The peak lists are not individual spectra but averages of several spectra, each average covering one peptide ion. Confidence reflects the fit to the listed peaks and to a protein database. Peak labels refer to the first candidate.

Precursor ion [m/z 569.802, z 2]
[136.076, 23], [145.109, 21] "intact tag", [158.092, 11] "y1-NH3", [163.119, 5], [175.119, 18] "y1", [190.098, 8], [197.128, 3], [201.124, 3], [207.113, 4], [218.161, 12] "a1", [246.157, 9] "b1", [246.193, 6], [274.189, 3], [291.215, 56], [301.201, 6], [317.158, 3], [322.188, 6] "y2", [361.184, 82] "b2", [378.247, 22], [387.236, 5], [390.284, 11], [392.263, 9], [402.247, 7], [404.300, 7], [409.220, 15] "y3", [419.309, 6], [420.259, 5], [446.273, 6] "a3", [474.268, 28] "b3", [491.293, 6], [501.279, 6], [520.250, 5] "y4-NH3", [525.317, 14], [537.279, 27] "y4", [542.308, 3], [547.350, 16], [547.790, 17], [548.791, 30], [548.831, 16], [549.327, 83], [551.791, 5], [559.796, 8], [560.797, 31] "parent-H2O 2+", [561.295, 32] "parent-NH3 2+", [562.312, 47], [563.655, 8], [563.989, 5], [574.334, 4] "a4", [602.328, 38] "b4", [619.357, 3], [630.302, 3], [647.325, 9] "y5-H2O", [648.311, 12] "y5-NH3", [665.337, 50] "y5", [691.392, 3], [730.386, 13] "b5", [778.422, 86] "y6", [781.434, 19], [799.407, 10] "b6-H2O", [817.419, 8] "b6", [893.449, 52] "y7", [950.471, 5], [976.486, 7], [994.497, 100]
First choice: [iTRAQ4plex]-TDIQQSFR 99%
Modifications: an iTRAQ 4-plex tag on the N-terminus | Order not shown by the fragments: none

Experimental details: The specimen is from Plasmodium falciparum. The peptide ions were fragmented by HCD.